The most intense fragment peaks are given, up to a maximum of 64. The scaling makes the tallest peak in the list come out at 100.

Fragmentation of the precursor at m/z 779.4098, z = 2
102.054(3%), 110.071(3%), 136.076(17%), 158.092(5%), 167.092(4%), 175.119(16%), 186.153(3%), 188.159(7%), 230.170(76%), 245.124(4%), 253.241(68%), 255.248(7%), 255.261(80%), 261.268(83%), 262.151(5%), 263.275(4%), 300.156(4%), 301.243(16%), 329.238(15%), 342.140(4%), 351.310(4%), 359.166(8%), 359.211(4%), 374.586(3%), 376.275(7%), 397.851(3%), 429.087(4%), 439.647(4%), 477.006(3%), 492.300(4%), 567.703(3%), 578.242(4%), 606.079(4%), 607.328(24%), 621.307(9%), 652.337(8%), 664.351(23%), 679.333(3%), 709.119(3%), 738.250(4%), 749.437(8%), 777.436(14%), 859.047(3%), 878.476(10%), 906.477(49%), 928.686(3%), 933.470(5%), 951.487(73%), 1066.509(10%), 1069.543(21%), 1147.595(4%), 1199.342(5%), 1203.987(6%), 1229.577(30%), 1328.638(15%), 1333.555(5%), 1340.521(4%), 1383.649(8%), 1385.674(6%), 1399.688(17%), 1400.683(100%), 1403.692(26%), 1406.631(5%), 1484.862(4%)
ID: [+229.1629]-VYDGLEYLNSR (confidence 99%)
PTMs: a TMT 6/10/11-plex tag on the N-terminus; Molecular formula: C67[13C]4H109N16[15N]O22; Monoisotopic mass: 1556.8038 Da; Precursor error: +0.8 ppm; Matched intensity: 45%; Measured neutral mass: 1556.805 Da
Peak assignments: 102.054 E immonium, 136.076 Y immonium, 158.092 y1-NH3, 175.119 y1, 230.170 intact tag, 245.124 y2-NH3, 262.151 y2, 300.156 internal-GLE, 301.243 a1, 329.238 b1, 359.166 y3-NH3, 492.300 b2, 607.328 b3, 652.337 y5, 664.351 b4, 749.437 a5, 777.436 b5, 878.476 a6, 906.477 b6, 933.470 y8-H2O, 951.487 y8, 1066.509 y9, 1069.543 b7, 1229.577 y10

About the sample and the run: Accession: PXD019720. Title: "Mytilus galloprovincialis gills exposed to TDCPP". The biological material was derived from Mytilus galloprovincialis. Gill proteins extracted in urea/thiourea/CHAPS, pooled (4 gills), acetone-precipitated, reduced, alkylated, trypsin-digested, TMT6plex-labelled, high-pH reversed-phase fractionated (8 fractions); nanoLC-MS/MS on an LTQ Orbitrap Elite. Experimental condition: run type: fraction series; material: gills; mixed conditions: control, solvent control (acetone) and TDCPP 10 µg/L at 7 and 28 days; extract: high pH reversed-phase peptide fraction; fraction: fraction 4. The enzyme used for digestion was trypsin. Run on LTQ Orbitrap Elite.